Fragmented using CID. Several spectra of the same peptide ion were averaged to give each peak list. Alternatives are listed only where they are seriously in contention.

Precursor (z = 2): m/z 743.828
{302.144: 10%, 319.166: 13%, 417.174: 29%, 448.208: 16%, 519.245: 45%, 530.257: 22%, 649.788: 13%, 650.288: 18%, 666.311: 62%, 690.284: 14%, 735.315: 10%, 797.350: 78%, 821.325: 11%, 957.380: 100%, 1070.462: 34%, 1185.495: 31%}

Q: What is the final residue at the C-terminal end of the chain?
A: Arginine, written R.

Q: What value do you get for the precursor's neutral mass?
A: 1485.641 Da, from (m/z − 1.00728) × 2.

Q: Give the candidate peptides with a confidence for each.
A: GMLDLC(+57.02)MFAEGSR
How sure: 99%
Next best: none

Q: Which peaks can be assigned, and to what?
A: 319.17: y3; 417.17: b4; 448.21: y4; 519.25: y5; 530.26: b5; 649.79: y11++; 650.29: y11++ 13C; 666.31: y6; 690.28: b6; 797.35: y7; 821.33: b7; 957.38: y8; 1070.46: y9; 1185.50: y10